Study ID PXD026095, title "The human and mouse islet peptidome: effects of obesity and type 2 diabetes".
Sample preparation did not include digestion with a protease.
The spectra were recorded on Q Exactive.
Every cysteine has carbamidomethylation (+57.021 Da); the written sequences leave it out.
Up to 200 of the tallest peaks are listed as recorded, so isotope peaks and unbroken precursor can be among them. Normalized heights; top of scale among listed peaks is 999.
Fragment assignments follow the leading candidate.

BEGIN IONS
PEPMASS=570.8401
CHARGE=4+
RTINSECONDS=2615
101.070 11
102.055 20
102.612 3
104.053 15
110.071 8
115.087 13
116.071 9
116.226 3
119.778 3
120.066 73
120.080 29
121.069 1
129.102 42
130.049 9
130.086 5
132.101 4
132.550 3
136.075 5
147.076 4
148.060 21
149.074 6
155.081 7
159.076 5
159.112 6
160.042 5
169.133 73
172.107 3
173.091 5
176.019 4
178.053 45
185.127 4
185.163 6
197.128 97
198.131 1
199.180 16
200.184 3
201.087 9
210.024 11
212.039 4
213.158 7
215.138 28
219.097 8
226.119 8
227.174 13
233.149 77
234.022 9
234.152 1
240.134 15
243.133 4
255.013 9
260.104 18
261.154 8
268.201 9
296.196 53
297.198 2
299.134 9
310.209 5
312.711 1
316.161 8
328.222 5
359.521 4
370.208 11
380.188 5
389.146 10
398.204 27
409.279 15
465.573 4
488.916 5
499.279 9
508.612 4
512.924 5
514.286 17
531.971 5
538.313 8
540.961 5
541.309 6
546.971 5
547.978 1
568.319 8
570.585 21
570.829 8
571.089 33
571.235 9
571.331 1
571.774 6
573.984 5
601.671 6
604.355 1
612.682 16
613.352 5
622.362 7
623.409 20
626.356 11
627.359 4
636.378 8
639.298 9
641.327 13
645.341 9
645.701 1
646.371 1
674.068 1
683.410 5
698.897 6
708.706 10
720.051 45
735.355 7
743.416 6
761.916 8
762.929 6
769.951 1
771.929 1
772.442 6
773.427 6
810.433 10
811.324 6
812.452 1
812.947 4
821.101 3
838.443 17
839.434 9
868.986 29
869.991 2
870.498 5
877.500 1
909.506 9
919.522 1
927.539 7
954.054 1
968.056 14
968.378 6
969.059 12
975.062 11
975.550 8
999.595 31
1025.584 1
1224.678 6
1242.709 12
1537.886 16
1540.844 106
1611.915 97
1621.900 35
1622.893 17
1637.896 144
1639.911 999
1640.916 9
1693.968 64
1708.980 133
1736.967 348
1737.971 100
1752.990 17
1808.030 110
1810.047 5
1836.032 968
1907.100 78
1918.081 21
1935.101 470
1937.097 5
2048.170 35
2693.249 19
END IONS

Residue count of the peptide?
21 residues long.

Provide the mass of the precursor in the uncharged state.
2279.331 Da [(m/z − 1.00728) × 4].

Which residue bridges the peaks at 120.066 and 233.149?
The peaks are 113.083 apart, matching leucine or isoleucine (L/I) with residue mass 113.084.

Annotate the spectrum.
120.066  y1 +T
233.149  y2 +I
260.104  b2 +MQ
389.146  b3 +E
645.341  b5 +KK
773.427  b6 +K
999.595  b8 +LI
1242.709  b10 +KD
698.897  b12^2 +PG
1540.844  b14 +SG
514.286  b14^3
1639.911  b15 +V
1736.967  b16 +P
868.986  b16^2
1836.032  b17 +V
612.682  b17^3
1935.101  b18 +V
968.056  b18^2
645.701  b18^3
2048.170  b19 +L
102.055  y1-H2O
215.138  y2-H2O
328.222  y3-H2O
623.409  y6-H2O
613.352  b10-NH3^2
761.916  b14-H2O^2
1621.900  b15-H2O
909.506  b17-H2O^2
1918.081  b18-NH3
1611.915  a15
1708.980  a16
1808.030  a17
1907.100  a18
155.081  int(PG)
169.133  int(VP-CO)
185.163  int(VL-CO)
197.128  int(VP)
199.180  int(LI-CO)
213.158  int(VL)
227.174  int(LI)
296.196  int(VPV)
299.134  int(PGSG)
398.204  int(KDPG)
409.279  int(PVVL)
101.070  Q immonium
104.053  M immonium
121.069  y1+i
198.131  int(VP)+i
200.184  int(LI-CO)+i
234.152  y2+i
297.198  int(VPV)+i
1622.893  b15-H2O+i
1640.916  b15+i
1737.971  b16+i

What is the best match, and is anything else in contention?
MQEKKKLIKDPGSGVPVVLIT
Match probability: 99%